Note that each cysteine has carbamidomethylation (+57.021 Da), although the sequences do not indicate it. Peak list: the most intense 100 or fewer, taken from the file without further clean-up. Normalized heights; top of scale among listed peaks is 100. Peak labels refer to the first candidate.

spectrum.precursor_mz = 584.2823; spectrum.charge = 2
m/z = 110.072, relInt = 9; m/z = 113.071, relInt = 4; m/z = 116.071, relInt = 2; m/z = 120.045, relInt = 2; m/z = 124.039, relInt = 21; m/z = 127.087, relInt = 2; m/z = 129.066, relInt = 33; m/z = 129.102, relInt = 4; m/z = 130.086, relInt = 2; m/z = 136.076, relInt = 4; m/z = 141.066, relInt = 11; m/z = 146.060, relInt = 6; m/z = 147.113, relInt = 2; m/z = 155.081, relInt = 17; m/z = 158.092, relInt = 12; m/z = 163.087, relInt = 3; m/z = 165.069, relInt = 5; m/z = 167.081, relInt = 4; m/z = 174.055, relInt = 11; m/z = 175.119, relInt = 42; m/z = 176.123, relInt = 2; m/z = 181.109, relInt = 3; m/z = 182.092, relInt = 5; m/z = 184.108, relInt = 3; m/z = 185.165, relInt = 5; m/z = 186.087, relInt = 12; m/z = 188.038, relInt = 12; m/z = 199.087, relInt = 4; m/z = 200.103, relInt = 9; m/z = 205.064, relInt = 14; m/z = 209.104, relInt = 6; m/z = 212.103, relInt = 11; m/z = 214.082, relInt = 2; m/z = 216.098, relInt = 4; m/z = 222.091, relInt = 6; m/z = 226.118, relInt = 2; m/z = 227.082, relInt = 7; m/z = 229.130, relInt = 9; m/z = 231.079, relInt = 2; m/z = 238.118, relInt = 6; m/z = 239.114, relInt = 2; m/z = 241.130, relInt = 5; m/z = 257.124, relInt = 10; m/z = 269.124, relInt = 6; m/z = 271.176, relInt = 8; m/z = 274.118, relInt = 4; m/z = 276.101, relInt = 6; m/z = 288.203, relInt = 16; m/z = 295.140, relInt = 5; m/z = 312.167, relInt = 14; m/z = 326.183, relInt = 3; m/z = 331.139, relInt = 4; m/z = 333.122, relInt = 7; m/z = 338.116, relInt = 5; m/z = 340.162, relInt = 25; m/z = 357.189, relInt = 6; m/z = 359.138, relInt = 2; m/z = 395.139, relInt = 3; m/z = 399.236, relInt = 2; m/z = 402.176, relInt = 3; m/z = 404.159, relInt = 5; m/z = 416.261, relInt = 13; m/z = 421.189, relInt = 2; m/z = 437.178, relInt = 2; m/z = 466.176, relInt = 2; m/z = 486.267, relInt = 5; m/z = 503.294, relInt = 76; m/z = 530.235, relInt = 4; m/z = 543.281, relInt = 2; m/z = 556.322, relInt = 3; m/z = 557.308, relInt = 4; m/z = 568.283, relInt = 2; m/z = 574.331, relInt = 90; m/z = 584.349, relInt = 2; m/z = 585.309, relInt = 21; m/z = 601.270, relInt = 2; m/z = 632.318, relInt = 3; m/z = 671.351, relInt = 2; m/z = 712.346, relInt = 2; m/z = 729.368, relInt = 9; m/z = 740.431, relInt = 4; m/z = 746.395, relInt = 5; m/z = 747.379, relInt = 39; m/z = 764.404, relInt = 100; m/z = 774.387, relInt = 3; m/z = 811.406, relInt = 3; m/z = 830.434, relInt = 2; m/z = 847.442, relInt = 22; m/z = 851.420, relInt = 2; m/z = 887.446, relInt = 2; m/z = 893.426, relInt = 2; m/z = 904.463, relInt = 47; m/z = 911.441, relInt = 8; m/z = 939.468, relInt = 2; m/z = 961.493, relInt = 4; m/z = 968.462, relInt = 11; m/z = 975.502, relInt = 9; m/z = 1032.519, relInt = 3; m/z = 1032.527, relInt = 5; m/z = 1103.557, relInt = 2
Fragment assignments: 175.119: y1 +R; 288.203: y2 +I; 416.261: y3 +Q; 503.294: y4 +S; 574.331: y5 +A; 764.404: y6 +W[+3.9949]; 911.441: y7 +M[+15.9949]; 968.462: y8 +G; 129.066: b2 +AG; 200.103: b3 +A; 257.124: b4 +G; 404.159: b5 +M[+15.9949]; 158.092: y1-NH3; 271.176: y2-NH3; 399.236: y3-NH3; 486.267: y4-NH3; 556.322: y5-H2O; 557.308: y5-NH3; 746.395: y6-H2O; 747.379: y6-NH3; 847.442: y7-CH4SO; 893.426: y7-H2O; 904.463: y8-CH4SO; 975.502: y9-CH4SO; 1032.519: y10-CH4SO; 182.092: b3-H2O; 239.114: b4-H2O; 340.162: b5-CH4SO; 530.235: b6-CH4SO; 601.270: b7-CH4SO; 229.130: a4; 186.087: internal-GAG; 205.064: internal-GM[+15.9949]; 216.098: internal-SQ; 276.101: internal-AGM[+15.9949]; 333.122: internal-GAGM[+15.9949]; 338.116: internal-M[+15.9949]W[+3.9949]; 395.139: internal-GM[+15.9949]W[+3.9949]; 466.176: internal-AGM[+15.9949]W[+3.9949]; 176.123: y1 M+1
Assignment: AGAGM[+15.9949]W[+3.9949]ASQIR
ID confidence: strong
Chemical formula: C48H78N16O16S | Calculated monoisotopic mass: 1166.5502 Da | Bond coverage: 9 of 10 | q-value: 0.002 | Observed mass: 1166.550 Da | Residues whose order the peaks leave open: A1-G2

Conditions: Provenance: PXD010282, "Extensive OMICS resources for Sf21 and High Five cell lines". Organisms in this study: Spodoptera frugiperda and Trichoplusia ni. Conditions of this sample: strain: Sf21; material: cells; extract: tryptic peptides, high pH reversed-phase prefractionated; method: MaxQuant Andromeda peak list, HCD FTMS. Digestion enzyme: trypsin. Multiply charged fragments may be listed at their singly charged m/z, since the data were charge-deconvoluted.